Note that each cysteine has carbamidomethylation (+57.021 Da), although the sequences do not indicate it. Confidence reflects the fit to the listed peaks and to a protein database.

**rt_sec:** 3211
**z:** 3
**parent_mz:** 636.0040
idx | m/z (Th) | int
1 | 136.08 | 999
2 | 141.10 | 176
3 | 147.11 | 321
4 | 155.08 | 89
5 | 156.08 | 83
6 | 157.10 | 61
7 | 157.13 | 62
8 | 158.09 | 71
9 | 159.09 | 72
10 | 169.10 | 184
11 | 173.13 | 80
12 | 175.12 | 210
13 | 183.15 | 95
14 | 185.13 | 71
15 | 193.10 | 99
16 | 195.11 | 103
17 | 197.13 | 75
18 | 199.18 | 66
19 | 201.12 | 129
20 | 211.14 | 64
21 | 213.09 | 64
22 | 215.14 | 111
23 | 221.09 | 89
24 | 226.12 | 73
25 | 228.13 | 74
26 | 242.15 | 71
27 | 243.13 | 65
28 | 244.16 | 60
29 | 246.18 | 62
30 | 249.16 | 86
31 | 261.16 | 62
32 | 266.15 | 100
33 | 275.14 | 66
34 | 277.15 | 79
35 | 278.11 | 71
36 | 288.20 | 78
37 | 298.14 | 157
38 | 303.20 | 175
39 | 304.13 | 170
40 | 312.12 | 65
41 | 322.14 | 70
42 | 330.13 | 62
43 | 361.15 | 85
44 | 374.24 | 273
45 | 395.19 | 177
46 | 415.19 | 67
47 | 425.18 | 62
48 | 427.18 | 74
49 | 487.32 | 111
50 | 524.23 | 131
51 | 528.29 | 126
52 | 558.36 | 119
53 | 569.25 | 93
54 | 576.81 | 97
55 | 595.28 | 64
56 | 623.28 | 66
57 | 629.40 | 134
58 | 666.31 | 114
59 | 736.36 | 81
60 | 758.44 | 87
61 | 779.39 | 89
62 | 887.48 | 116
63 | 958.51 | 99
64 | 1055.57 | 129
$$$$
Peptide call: VGYGTYLPPAEEAAIAGVK, 0.99
PTMs: none
Molecular formula: C88H136N20O27
Mass error: +0.9 ppm
Matched intensity: 73%
Bonds covered: 13 of 18
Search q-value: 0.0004
Precursor neutral mass: 1904.990 Da
Order taken from the database: V1-G2, Y3-L7
Interpreted peaks: 147.11 is y1, 246.18 is y2, 303.20 is y3, 374.24 is y4, 487.32 is y5, 244.16 is y5 2+, 558.36 is y6, 629.40 is y7, 758.44 is y8, 887.48 is y9, 958.51 is y10, 1055.57 is y11, 528.29 is y11 2+, 576.81 is y12 2+, 157.10 is b2, 623.28 is b6-H2O, 736.36 is b7-H2O, 141.10 is int. PA-CO, 157.13 is int. AI-CO, 169.10 is int. PA, 183.15 is int. LP-CO, 185.13 is int. AI, 193.10 is int. GY-CO, 195.11 is int. PP, 211.14 is int. LP, 221.09 is int. GY, 228.13 is int. AGV, 242.15 is int. IAG, 249.16 is int. YL-CO, 266.15 is int. PPA, 277.15 is int. YL, 278.11 is int. GYG, 298.14 is int. PAE, 304.13 is int. YGT-H2O, 312.12 is int. AEE-H2O, 322.14 is int. YGT, 330.13 is int. AEE, 395.19 is int. PPAE, 427.18 is int. PAEE, 569.25 is int. PAEEAA, 136.08 is Y immonium

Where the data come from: Digestion protease: trypsin. Fragmentation | HCD.